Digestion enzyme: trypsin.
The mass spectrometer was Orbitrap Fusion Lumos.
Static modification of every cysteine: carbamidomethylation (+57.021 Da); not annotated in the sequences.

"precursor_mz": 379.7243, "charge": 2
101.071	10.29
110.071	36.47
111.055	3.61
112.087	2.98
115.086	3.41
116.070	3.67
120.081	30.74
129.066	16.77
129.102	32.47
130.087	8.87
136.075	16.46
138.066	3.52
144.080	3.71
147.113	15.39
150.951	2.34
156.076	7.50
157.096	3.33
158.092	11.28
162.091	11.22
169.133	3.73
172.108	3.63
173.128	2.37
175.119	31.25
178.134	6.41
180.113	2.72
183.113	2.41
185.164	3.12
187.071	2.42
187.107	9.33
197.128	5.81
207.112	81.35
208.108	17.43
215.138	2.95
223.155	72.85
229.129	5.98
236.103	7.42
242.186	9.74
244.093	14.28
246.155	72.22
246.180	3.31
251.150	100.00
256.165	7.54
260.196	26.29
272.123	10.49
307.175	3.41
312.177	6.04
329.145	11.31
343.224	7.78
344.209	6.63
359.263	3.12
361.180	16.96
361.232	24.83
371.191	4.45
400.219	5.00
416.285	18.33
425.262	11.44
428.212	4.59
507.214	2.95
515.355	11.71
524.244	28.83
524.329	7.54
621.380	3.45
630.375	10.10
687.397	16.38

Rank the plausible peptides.
AGDVGVLK
Posterior probability: 0.99

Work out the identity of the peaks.
a2+ 101.071, b2-H2O+ 111.055, b2+ 129.066, y1-H2O+ 129.102, y1-NH3+ 130.087, y1+ 147.113, y2-H2O+ 242.186, b3+ 244.093, y2+ 260.196, y7++ 344.209, y3+ 359.263, y4+ 416.285, y5+ 515.355, y6+ 630.375, y7+ 687.397

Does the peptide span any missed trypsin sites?
No missed sites.

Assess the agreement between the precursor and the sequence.
We calculate m/z 379.7240, so the error is +0.8 ppm.

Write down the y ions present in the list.
y1, y2, y3, y4, y5, y6 and y7.

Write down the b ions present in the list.
b2 and b3.